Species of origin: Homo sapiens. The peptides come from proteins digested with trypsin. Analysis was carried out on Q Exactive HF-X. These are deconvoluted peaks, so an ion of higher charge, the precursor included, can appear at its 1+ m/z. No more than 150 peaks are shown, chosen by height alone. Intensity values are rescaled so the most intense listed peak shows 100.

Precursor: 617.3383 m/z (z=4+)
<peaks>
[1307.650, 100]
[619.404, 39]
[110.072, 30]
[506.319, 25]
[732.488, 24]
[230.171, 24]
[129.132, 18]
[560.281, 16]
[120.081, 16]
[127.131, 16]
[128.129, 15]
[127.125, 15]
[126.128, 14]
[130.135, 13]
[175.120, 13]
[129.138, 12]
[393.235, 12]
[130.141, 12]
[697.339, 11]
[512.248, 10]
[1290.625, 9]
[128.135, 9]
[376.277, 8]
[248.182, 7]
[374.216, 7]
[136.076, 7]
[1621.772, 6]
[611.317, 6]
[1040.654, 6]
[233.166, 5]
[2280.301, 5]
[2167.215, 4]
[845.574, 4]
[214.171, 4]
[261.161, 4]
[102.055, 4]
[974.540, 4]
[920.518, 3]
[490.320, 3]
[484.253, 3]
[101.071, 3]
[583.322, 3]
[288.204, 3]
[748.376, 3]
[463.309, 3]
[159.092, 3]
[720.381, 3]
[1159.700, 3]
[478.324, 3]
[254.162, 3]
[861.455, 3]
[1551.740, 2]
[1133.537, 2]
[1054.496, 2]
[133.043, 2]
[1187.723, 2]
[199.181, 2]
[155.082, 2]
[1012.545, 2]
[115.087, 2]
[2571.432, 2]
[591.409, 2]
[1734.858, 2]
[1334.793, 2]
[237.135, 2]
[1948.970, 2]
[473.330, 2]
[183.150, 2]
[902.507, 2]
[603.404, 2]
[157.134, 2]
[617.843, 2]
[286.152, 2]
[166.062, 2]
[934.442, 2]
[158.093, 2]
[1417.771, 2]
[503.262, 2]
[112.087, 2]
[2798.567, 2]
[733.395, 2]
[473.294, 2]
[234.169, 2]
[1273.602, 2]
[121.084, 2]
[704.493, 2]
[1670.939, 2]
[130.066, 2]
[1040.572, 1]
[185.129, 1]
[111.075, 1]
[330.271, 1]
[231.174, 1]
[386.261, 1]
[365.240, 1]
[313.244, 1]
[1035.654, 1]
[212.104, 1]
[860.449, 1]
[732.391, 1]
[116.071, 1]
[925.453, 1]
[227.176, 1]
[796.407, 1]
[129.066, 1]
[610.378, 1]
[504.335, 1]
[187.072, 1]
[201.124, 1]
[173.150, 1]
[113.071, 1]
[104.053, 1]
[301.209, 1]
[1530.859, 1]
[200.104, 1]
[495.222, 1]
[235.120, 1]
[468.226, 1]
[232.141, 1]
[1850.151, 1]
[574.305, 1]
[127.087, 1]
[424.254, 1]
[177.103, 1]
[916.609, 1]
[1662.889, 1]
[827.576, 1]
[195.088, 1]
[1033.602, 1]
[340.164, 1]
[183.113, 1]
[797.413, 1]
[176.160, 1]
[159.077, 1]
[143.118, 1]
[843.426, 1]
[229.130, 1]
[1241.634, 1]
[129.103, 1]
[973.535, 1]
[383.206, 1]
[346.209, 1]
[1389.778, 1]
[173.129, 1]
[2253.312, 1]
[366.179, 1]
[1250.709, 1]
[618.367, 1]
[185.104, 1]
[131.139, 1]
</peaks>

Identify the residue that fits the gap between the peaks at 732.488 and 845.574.
The spacing comes out at 113.086. That corresponds to leucine or isoleucine (L/I), residue mass 113.084.

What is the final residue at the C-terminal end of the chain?
Arginine [R].

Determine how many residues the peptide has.
It contains 20 residues.

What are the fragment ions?
101.071: Imm-Q, 102.055: Imm-E, 110.072: Imm-H, 111.075: Imm-H M+1, 112.087: Imm-R-NH3, 126.128: reporter ion, 127.125: reporter ion, 127.131: reporter ion, 128.129: reporter ion, 128.135: reporter ion, 129.066: internal AG, 129.132: reporter ion, 129.138: reporter ion, 130.135: reporter ion, 130.141: reporter ion, 131.139: reporter ion, 136.076: Imm-Y, 157.134: internal LA-CO, 158.093: y1-NH3, 159.077: internal GE-CO, 175.120: y1, 185.129: internal LA, 187.072: internal GE, 195.088: internal HG, 199.181: internal LL-CO, 200.104: internal AQ, 227.176: internal LL, 230.171: cleaved tag, 231.174: cleaved tag M+1, 237.135: internal VH, 254.162: internal PR, 286.152: y2-NH3, 365.240: a1, 366.179: internal EVH, 374.216: y3, 383.206: internal PRE, 393.235: b1, 478.324: a2, 495.222: internal EEVH, 503.262: y4, 506.319: b2, 512.248: internal PREE, 560.281: y5, 591.409: a3, 611.317: internal PREEV, 619.404: b3, 697.339: y6, 704.493: a4, 732.488: b4, 748.376: internal PREEVH, 796.407: y7, 797.413: y7 M+1, 845.574: b5, 916.609: b6, 925.453: y8, 973.535: b16-H2O++, 1054.496: y9, 1159.700: b9, 1290.625: y11-NH3, 1307.650: y11, 1621.772: y15, 1670.939: b13, 1734.858: y16

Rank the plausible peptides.
1) (tmt)-YLLLLAAGDPREEVHGEAQR | very high

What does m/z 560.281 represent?
Peak at m/z 560.281, assigned y5: the last 5 residues (GEAQR), charge 1+.